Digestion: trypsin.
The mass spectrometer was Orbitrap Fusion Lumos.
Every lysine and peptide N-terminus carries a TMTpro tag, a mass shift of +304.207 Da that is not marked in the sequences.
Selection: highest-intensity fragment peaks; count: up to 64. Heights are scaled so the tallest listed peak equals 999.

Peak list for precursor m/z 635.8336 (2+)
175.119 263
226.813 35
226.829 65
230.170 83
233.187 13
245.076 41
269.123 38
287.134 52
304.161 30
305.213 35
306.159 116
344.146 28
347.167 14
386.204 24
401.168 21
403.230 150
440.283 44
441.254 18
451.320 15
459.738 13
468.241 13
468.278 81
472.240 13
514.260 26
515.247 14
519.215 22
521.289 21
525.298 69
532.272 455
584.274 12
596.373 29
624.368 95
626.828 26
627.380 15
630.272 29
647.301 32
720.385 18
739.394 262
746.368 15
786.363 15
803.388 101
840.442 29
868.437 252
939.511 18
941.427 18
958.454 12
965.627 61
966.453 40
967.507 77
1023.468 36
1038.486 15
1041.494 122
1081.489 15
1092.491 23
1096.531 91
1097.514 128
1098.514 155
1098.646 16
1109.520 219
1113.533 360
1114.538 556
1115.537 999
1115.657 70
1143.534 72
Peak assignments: [(532.272, "y4"), (175.119, "y1"), (739.394, "b4"), (868.437, "b5"), (403.230, "y3"), (803.388, "y7"), (624.368, "b3"), (468.278, "b1"), (967.507, "b6"), (525.298, "b2"), (287.134, "y2-NH3"), (440.283, "a1"), (305.213, "intact tag"), (647.301, "y5"), (304.161, "y2"), (840.442, "a5"), (596.373, "a3"), (630.272, "y5-NH3"), (344.146, "internal-VDE"), (514.260, "y4-H2O"), (626.828, "prec-H2O++"), (386.204, "y3-NH3"), (401.168, "internal-GVDE"), (939.511, "a6"), (746.368, "y6"), (786.363, "y7-NH3"), (515.247, "y4-NH3")]
Leading candidate: YGVDEVER
Reliability: 99%
PTMs: only the fixed ones
Formula: C49[13C]7H88N12[15N]2O19
Monoisotopic mass: 1269.6526 Da
Explained intensity: 39%
Bonds covered: 7 of 7
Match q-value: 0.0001
Neutral mass: 1269.653 Da
Order taken from the database: none